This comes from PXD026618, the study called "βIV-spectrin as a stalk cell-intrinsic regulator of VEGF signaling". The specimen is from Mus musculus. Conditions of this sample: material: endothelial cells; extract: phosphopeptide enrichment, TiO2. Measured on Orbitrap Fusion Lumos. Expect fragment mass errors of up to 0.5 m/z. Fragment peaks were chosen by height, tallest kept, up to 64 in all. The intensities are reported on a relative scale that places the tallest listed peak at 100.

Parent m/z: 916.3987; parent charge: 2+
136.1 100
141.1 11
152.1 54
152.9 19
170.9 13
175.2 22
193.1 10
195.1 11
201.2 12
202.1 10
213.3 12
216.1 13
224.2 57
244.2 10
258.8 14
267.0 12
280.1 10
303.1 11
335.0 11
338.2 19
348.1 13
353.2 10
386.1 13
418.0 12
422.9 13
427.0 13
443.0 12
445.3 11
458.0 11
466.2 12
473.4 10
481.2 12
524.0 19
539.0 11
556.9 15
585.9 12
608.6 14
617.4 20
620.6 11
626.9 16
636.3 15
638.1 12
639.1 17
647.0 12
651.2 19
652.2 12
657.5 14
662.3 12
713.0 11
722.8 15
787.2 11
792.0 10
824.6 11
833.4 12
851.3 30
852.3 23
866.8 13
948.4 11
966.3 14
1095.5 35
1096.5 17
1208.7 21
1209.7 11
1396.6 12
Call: S[Phospho]PGNSTLEDSLGQYQR
Chance of being right: 95%
Other possibilities: none found
Elemental formula: C72H115N22O32P
Share of listed intensity explained: 41%
Bonds covered: 9 of 15
Protein's organism: Mus musculus
Precursor neutral mass: 1830.783 Da
Annotation:
immonium Y: 136.1
y1: 175.2
b3-H3PO4: 224.2
y2: 303.1
b4-H3PO4: 338.2
b4-H2O: 418.0
y3: 466.2
b7-H3PO4: 639.1
y5: 651.2
y7-H2O or y15++: 833.4
y7: 851.3
y8-H2O: 948.4
y8: 966.3
y9: 1095.5
y9 13C: 1096.5
y10: 1208.7
y10 13C: 1209.7
y12: 1396.6